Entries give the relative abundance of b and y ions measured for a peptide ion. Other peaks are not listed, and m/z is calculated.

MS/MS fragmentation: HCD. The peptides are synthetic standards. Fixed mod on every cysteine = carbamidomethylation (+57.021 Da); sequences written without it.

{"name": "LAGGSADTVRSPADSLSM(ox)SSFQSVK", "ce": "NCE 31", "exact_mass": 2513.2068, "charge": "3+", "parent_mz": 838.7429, "ions": [[147.113,41,"y1"],[185.128,94,"b2"],[242.150,19,"b3"],[246.181,16,"y2"],[299.171,6,"b4"],[333.213,59,"y3"],[461.272,22,"y4"],[465.223,6,"y8^2"],[508.740,9,"y9^2"],[565.282,3,"y10^2"],[572.267,6,"b7"],[608.340,22,"y5"],[649.820,6,"b14^2"],[693.336,16,"b15^2"],[695.372,31,"y6"],[782.404,78,"y7"],[793.394,6,"b17^2"],[871.923,9,"y16^2"],[921.457,6,"y17^2"],[928.485,6,"b10"],[929.440,38,"y8"],[971.981,28,"y18^2"],[1015.517,9,"b11"],[1016.472,78,"y9"],[1029.494,25,"y19^2"],[1065.013,25,"y20^2"],[1108.529,16,"y21^2"],[1129.556,12,"y10"],[1135.024,25,"b23^2"],[1137.039,19,"y22^2"],[1165.550,100,"y23^2"],[1183.607,16,"b13"],[1184.558,6,"b24^2"],[1201.069,25,"y24^2"],[1216.588,25,"y11"],[1298.634,19,"b14"],[1331.615,3,"y12"],[1385.666,9,"b15"],[1402.652,6,"y13"],[1498.750,9,"b16"]]}

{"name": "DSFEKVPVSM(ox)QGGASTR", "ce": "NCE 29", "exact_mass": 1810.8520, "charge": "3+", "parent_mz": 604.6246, "ions": [[175.119,4,"y1"],[203.066,12,"b2"],[276.167,3,"y2"],[338.672,4,"y7^2"],[350.135,4,"b3"],[363.199,9,"y3"],[402.200,11,"b7^2"],[412.190,13,"y8^2"],[434.236,7,"y4"],[451.735,1,"b8^2"],[455.706,13,"y9^2"],[479.177,13,"b4"],[491.257,32,"y5"],[495.251,3,"b9^2"],[548.279,100,"y6"],[553.767,44,"y11^2"],[568.768,2,"b10^2"],[603.301,11,"y12^2"],[607.272,7,"b5"],[661.308,4,"b12^2"],[667.348,13,"y13^2"],[676.337,62,"y7"],[706.341,54,"b6"],[731.870,16,"y14^2"],[803.393,7,"b7"],[805.404,14,"y15^2"],[823.373,6,"y8"],[902.462,20,"b8"],[910.405,18,"y9"],[989.494,8,"b9"],[1009.473,2,"y10"],[1106.526,17,"y11"],[1136.529,4,"b10"],[1205.594,2,"y12"]]}

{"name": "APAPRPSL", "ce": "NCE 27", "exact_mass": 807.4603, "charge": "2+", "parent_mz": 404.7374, "ions": [[132.102,1,"y1"],[169.097,43,"b2"],[240.134,8,"b3"],[285.174,7,"y5^2"],[316.187,2,"y3"],[320.692,2,"y6^2"],[369.219,61,"y7^2"],[472.288,2,"y4"],[569.341,100,"y5"],[640.378,61,"y6"],[737.430,18,"y7"]]}

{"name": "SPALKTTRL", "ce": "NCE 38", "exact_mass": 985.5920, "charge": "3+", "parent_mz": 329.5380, "ions": [[132.102,18,"y1"],[185.092,21,"b2"],[245.653,4,"y4^2"],[256.129,7,"b3"],[288.203,10,"y2"],[309.700,7,"y5^2"],[389.251,38,"y3"],[490.298,100,"y4"],[497.308,4,"b5"],[618.393,82,"y5"],[731.477,16,"y6"],[802.515,16,"y7"]]}

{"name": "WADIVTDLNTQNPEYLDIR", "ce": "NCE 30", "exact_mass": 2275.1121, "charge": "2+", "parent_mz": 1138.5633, "ions": [[175.119,16,"y1"],[258.124,22,"b2"],[288.203,52,"y2"],[373.151,96,"b3"],[403.230,30,"y3"],[486.235,25,"b4"],[516.314,24,"y4"],[585.303,18,"b5"],[679.377,25,"y5"],[801.378,6,"b7"],[905.473,100,"y7"],[914.462,7,"b8"],[1019.516,42,"y8"],[1129.552,6,"b10"],[1147.574,17,"y9"],[1248.622,32,"y10"],[1362.665,47,"y11"],[1475.749,19,"y12"],[1590.776,22,"y13"],[1691.823,33,"y14"],[1790.892,9,"y15"]]}

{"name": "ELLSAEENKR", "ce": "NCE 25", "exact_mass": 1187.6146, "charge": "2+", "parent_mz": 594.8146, "ions": [[175.119,9,"y1"],[243.134,74,"b2"],[303.214,2,"y2"],[356.218,15,"b3"],[373.693,5,"y6^2"],[417.209,33,"y7^2"],[417.257,6,"y3"],[443.250,5,"b4"],[473.751,100,"y8^2"],[514.287,2,"b5"],[530.293,22,"y9^2"],[546.299,12,"y4"],[643.330,2,"b6"],[675.342,26,"y5"],[746.379,31,"y6"],[833.411,76,"y7"],[946.495,34,"y8"]]}

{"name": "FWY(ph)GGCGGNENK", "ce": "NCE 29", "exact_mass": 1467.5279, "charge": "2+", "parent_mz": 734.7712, "ions": [[147.113,12,"y1"],[261.156,8,"y2"],[334.155,38,"b2"],[390.198,2,"y3"],[504.241,2,"y4"],[561.263,5,"y5"],[577.185,20,"b3"],[618.284,14,"y6"],[634.206,5,"b4"],[661.237,34,"y11^2"],[778.315,7,"y7"],[835.336,13,"y8"],[892.358,54,"y9"],[1135.387,100,"y10"],[1208.387,2,"b10"],[1321.467,2,"y11"]]}

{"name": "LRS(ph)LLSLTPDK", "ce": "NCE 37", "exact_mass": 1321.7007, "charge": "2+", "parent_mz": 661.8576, "ions": [[147.113,32,"y1"],[262.140,33,"y2"],[270.192,8,"b2"],[359.193,100,"y3"],[437.191,4,"b3"],[460.240,13,"y4"],[482.765,1,"b8^2"],[660.356,5,"y6"],[663.359,12,"b5"],[750.391,4,"b6"],[773.440,2,"y7"],[863.475,3,"b7"],[886.524,1,"y8"],[964.523,3,"b8"],[1176.602,2,"b10"]]}

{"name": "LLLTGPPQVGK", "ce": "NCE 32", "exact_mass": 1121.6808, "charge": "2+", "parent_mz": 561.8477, "ions": [[147.113,35,"y1"],[204.134,68,"y2"],[227.175,94,"b2"],[303.203,32,"y3"],[313.187,18,"y6^2"],[340.259,6,"b3"],[431.261,6,"y4"],[528.314,38,"y5"],[625.367,100,"y6"],[682.388,38,"y7"],[783.436,50,"y8"],[896.520,26,"y9"]]}

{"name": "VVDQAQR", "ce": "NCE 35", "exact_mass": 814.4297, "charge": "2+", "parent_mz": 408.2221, "ions": [[175.119,28,"y1"],[199.144,14,"b2"],[303.178,3,"y2"],[374.215,13,"y3"],[502.273,42,"y4"],[617.300,100,"y5"],[716.369,27,"y6"]]}

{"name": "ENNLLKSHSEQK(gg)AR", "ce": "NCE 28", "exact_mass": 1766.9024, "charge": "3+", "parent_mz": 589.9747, "ions": [[175.119,1,"y1"],[244.093,5,"b2"],[246.156,2,"y2"],[358.136,5,"b3"],[416.717,2,"y6^2"],[468.749,2,"b8^2"],[471.220,2,"b4"],[485.247,3,"y7^2"],[488.294,3,"y3"],[512.265,1,"b9^2"],[528.763,9,"y8^2"],[576.786,2,"b10^2"],[584.304,100,"b5"],[592.810,16,"y9^2"],[616.353,7,"y4"],[649.352,29,"y10^2"],[705.894,11,"y11^2"],[745.395,6,"y5"],[762.916,16,"y12^2"],[819.937,3,"y13^2"],[832.427,10,"y6"],[969.486,2,"y7"],[1056.518,3,"y8"]]}